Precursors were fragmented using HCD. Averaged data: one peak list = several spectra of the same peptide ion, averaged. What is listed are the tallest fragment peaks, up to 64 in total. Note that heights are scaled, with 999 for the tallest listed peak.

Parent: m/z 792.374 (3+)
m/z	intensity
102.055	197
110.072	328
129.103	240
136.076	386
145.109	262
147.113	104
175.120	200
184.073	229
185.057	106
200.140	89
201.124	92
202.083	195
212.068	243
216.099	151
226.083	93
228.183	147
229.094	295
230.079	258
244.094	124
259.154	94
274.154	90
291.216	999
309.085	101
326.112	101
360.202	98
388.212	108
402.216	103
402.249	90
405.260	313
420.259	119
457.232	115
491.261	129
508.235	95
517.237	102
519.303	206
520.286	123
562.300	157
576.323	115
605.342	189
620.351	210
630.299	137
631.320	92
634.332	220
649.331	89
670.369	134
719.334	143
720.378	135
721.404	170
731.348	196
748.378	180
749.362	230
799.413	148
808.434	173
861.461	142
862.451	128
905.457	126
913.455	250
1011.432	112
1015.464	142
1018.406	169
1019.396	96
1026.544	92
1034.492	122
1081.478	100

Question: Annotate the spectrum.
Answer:
immonium E: 102.055
intact tag: 145.109
y1: 291.216
b2: 360.202
y2: 405.260
y3: 519.303
y4: 620.351
b5-H3PO4: 670.369
y5: 721.404
b6-H3PO4: 799.413
y6: 808.434
y7-NH3: 905.457
b7-H3PO4: 913.455
b7: 1011.432
b8-H3PO4: 1026.544

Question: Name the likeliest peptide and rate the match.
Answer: [iTRAQ4plex]-TNIS[Phospho]QENITNNNSTTNNK[iTRAQ4plex]
Certainty: secure